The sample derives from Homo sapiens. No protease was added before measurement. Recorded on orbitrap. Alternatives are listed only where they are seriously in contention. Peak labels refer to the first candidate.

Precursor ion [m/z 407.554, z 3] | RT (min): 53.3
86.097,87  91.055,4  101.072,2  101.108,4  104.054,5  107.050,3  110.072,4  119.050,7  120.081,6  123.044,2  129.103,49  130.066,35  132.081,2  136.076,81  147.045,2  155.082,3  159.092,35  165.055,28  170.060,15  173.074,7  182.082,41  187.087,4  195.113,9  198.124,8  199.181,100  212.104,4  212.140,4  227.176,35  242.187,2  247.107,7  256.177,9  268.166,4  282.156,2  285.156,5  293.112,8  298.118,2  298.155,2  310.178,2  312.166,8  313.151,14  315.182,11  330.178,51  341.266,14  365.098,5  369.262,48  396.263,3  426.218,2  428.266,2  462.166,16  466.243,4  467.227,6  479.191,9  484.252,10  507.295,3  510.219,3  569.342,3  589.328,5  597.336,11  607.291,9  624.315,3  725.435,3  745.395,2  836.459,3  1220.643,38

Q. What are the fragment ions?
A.
182.082  y1 +Y
624.315  y4 +KWQ
330.178  b3 +KSN
484.252  b5 +PG
597.336  b6 +I
725.435  b7 +K
293.112  y2-NH3
479.191  y3-NH3
607.291  y4-NH3
198.124  b2-H2O
312.166  b3-H2O
313.151  b3-NH3
466.243  b5-H2O
467.227  b5-NH3
101.108  a1
569.342  a6
1220.643  precursor
155.082  int(PG)
212.104  int(NP)
242.187  int(IK)
268.166  int(PGI)
315.182  int(KW)
396.263  int(PGIK)
428.266  int(IKW)
86.097  immonium L/I
101.072  immonium Q
136.076  immonium Y
159.092  immonium W

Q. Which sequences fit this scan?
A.
* KSNPGIKWQY (0.99)

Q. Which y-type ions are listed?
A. y1 and y4.

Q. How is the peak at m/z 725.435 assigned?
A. m/z 725.435 is b7: the first 7 residues (KSNPGIK), charge 1+.

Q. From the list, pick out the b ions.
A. b3, b5, b6 and b7.

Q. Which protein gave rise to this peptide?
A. VWFA and cache domain-containing protein 1 (CACHD1, Q5VU97), residues 179 to 188.